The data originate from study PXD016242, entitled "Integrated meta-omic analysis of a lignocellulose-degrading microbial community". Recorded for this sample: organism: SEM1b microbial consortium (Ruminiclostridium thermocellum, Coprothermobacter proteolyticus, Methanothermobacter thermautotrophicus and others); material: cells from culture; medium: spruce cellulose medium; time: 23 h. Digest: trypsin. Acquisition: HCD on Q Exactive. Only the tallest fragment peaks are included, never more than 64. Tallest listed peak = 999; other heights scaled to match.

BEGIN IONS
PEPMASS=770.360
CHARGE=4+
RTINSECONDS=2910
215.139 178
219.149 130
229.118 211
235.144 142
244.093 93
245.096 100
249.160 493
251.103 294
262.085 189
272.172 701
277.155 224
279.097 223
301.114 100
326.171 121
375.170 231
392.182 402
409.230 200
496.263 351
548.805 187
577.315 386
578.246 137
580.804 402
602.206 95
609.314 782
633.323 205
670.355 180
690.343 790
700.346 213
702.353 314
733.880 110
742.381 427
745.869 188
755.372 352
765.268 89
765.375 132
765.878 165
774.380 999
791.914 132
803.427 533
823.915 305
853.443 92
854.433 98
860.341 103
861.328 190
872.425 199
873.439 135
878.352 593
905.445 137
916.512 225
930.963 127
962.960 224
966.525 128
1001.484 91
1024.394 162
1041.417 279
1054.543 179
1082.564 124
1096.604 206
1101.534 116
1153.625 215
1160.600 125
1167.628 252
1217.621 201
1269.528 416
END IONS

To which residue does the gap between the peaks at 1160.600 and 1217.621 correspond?
The residue matching the gap of 57.021 is glycine (G), residue mass 57.021.

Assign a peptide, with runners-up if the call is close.
* IYDADGNEYIDYVGSWGPM[+15.9949]ILGHSHPR 0.99

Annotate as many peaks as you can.
int(ID) at 229.118 | int(NE) at 244.093 | int(PM[+15.9949]) at 245.096 | a2 at 249.160 | int(YD-CO) at 251.103 | y2 at 272.172 | b2 at 277.155 | int(YD) at 279.097 | int(GNE) at 301.114 | b3 at 392.182 | y3 at 409.230 | y4 at 496.263 | y10-CH4SO^2 at 548.805 | y11-CH4SO^2 at 577.315 | b5 at 578.246 | y10^2 at 580.804 | y11^2 at 609.314 | y5 at 633.323 | y12-CH4SO^2 at 670.355 | y6 at 690.343 | y12^2 at 702.353 | y14-CH4SO^2 at 742.381 | y13^2 at 745.869 | y14-H2O^2 at 765.375 | y14-H2O^2 13C at 765.878 | y14^2 at 774.380 | y15-CH4SO^2 at 791.914 | y7 at 803.427 | y15^2 at 823.915 | b8-H2O at 860.341 | b8-NH3 at 861.328 | b8 at 878.352 | y16^2 at 905.445 | y8 at 916.512 | y17-CH4SO^2 at 930.963 | y17^2 at 962.960 | b9-NH3 at 1024.394 | b9 at 1041.417 | y10-CH4SO at 1096.604 | y11-CH4SO at 1153.625 | y10 at 1160.600 | y11 at 1217.621 | b11 at 1269.528

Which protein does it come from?
Glutamate-1-semialdehyde 2,1-aminomutase (hemL, A3DIF3, Acetivibrio thermocellus), residues 46 to 72.

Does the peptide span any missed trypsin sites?
None present.

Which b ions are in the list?
b2, b3, b5, b8, b9 and b11.

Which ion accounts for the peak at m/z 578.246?
At m/z 578.246: b5, corresponding to the first 5 residues (IYDAD), charge 1+.